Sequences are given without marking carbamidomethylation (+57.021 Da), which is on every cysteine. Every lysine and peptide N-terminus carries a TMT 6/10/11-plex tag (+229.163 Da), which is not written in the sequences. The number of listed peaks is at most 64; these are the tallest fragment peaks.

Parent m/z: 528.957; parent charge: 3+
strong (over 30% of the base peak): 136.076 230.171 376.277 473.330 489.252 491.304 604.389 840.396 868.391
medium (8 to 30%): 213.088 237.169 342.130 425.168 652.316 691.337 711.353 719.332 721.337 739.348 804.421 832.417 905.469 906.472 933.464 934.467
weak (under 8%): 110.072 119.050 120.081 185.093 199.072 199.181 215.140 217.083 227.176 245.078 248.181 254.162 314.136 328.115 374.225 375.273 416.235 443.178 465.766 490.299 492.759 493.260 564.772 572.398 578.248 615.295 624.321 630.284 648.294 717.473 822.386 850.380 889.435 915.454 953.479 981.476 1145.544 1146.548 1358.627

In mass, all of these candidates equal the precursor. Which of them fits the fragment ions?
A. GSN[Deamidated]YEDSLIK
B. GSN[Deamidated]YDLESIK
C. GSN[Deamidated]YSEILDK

The answer is C. The number of matched b and y ions is 4 for A, 4 for B and 10 for C.

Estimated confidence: confident, 99%
Matched peaks: y1 at 376.277; y2 at 491.304; b3 at 489.252; b6 at 868.391; immonium Y at 136.076; y3 at 604.389; cleaved tag at 230.171; a6 at 840.396; b5-H2O at 721.337; b5 at 739.348; b4 at 652.316; a5 at 711.353; b6-H2O at 850.380; y4 at 717.473; int SE-H2O at 199.072; int IL-CO at 199.181; int SE at 217.083; a4 at 624.321; b7 at 981.476; int IL at 227.176; a7 at 953.479; b2 at 374.225